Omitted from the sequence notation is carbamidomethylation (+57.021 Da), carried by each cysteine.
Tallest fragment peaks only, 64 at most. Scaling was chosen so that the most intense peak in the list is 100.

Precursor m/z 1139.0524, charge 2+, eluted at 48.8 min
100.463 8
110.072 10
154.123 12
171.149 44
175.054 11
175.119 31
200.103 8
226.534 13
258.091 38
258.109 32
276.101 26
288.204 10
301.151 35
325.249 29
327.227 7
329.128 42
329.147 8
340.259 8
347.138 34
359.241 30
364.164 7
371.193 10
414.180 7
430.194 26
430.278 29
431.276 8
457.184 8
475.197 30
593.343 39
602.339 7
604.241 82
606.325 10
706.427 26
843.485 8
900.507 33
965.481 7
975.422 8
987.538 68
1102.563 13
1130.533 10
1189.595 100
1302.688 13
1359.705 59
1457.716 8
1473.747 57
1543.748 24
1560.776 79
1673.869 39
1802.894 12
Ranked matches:
  [Carbamyl]-MTAQELSNGISDSGHLYAALR [fairly high]
Mods: carbamylation on the N-terminus
Molecular formula: C95H153N29O34S
Monoisotopic mass: 2276.0855 Da
Error: +2.1 ppm
Matched intensity: 86%
Source protein: Presequence protease, mitochondrial (Pitrm1, Q8K411)
Protein positions: 705-725
Taxon: Mus musculus
Labelled peaks: 1189.595 is y11; 604.241 is b5; 1560.776 is y15; 987.538 is y9; 1359.705 is y13; 1473.747 is y14; 329.128 is b3-H2O; 1673.869 is y16; 593.343 is y5; 258.091 is b2-H2O; 301.151 is int. TAQ; 347.138 is b3; 900.507 is y8; 258.109 is int. QE; 175.119 is y1; 359.241 is y3; 475.197 is b4; 430.278 is y4; 276.101 is b2; 706.427 is y6; 430.194 is int. TAQE; 1543.748 is y15-NH3; 1302.688 is y12; 1102.563 is y10; 1802.894 is y17; 175.054 is b1; 110.072 is Imm-H; 288.204 is y2; 371.193 is int. QEL; 1130.533 is precursor-NH3²⁺; 200.103 is int. AQ; 975.422 is b9; 843.485 is y7; 329.147 is int. AQE; 457.184 is b4-H2O

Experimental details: This sample is of Mus musculus origin. Experimental condition: strain: NIH3T3; material: cell lysate; extract: biotinylated 20(S)-hydroxycholesterol probe pulldown. The peptides result from digestion with trypsin. Which fragmentation method? HCD.